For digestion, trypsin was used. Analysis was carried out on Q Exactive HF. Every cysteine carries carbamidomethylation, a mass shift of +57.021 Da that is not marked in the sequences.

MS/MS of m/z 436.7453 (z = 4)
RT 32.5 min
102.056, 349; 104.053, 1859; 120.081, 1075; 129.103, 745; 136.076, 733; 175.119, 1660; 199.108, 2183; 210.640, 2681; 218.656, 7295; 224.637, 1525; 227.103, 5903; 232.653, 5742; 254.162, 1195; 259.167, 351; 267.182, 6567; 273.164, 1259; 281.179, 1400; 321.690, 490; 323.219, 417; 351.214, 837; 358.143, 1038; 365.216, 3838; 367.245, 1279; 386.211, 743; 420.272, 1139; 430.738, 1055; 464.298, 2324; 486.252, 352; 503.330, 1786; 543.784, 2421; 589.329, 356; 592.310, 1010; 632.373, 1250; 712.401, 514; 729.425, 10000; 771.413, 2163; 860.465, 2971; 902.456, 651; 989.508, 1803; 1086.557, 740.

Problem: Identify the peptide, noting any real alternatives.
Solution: LPRPPPPEMPESLRK (0.99)

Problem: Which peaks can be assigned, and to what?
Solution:
  102.056 E immonium
  104.053 M immonium
  129.103 y1-H2O
  175.119 b3-H2O++
  199.108 PE-CO internal
  227.103 PE internal
  232.653 b4++
  254.162 PR internal
  281.179 b5++
  351.214 PRP internal
  358.143 PEM internal
  365.216 y6++
  367.245 b3
  430.738 y7++
  464.298 b4
  486.252 y8-H2O++
  503.330 y4
  543.784 y9++
  592.310 y10++
  632.373 y5
  712.401 y6-NH3
  729.425 y6
  860.465 y7
  989.508 y8
  1086.557 y9